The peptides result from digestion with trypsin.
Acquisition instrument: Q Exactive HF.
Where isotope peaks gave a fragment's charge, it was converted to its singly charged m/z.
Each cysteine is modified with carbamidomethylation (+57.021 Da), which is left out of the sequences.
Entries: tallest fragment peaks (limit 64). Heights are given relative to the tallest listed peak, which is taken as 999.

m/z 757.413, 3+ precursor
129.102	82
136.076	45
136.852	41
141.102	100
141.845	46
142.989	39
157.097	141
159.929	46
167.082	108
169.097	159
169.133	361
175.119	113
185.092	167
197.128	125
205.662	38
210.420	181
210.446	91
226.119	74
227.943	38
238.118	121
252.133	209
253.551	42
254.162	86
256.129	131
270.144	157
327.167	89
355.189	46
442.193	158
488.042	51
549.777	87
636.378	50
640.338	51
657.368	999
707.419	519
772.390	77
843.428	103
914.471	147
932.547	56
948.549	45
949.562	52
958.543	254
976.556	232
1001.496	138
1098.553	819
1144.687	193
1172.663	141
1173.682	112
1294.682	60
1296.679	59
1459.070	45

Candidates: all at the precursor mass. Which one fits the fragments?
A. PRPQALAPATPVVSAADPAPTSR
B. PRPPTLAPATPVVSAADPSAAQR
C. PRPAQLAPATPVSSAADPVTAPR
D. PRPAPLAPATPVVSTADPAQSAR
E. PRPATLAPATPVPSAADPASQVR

It's E: PRPATLAPATPVPSAADPASQVR. Number of matched b and y ions: 2 for A, 2 for B, 2 for C, 2 for D and 14 for E.

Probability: 99%
What each peak is: {"y1": 175.12, "y6": 657.37, "y7": 772.39, "y8": 843.43, "y9": 914.47, "y10": 1001.50, "y11": 1098.55, "y11^2": 549.78, "y13": 1294.68, "b2": 254.16, "b6": 636.38, "b7": 707.42, "b10": 976.56, "b12": 1172.66, "y6-NH3": 640.34, "b10-H2O": 958.54, "a12": 1144.69, "internal PA-CO": 141.10, "internal PS-CO": 157.10, "internal PS-H2O": 167.08, "internal PA": 169.10, "internal PV-CO": 169.13, "internal PS": 185.09, "internal PV": 197.13, "internal PSA-H2O": 238.12, "internal PAT-H2O": 252.13, "internal PSA": 256.13, "internal PAT": 270.14, "internal PSAA": 327.17, "internal PSAAD": 442.19}